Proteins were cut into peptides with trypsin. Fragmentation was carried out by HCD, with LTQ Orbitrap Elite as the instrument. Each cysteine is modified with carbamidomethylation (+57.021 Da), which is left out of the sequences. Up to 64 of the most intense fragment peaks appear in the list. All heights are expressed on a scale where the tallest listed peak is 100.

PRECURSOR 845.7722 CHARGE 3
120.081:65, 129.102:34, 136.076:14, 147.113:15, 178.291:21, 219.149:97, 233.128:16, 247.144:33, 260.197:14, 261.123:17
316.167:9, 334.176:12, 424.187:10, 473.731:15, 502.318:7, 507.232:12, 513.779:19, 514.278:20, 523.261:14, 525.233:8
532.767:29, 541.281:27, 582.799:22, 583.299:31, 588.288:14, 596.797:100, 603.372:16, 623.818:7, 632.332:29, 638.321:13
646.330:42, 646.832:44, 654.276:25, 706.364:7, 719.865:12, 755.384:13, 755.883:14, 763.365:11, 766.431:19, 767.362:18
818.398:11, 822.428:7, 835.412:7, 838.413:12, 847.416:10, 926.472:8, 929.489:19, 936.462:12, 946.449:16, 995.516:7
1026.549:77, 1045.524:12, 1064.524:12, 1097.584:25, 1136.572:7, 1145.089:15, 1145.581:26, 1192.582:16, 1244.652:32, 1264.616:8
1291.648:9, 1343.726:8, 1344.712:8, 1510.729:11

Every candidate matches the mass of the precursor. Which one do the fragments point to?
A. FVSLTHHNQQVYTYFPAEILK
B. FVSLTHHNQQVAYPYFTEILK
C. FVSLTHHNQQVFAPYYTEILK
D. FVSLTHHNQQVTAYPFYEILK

Candidate C, FVSLTHHNQQVFAPYYTEILK. Matches among the b and y ions: 16 for A, 17 for B, 24 for C and 16 for D.

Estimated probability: 99%
Peaks accounted for:
120.081	imm(F)
129.102	y1-H2O+
136.076	imm(Y)
147.113	y1+
219.149	a2+
233.128	PY-CO internal
247.144	b2+
260.197	y2+
261.123	PY internal
316.167	b3-H2O+
334.176	b3+
424.187	PYY internal
502.318	y4+
513.779	y8++
514.278	y8++ iso1
525.233	PYYT internal
532.767	b9++
588.288	b10-NH3++
596.797	b10++
603.372	y5+
646.330	b11++
646.832	b11++ iso1
654.276	PYYTE internal
719.865	b12++
755.384	b13++
755.883	b13++ iso1
766.431	y6+
767.362	PYYTEI internal
822.428	b7+
929.489	y7+
936.462	b8+
1026.549	y8+
1064.524	b9+
1097.584	y9+
1136.572	y19-NH3++
1145.089	y19++
1145.581	y19++ iso1
1192.582	b10+
1244.652	y10+
1291.648	b11+
1343.726	y11+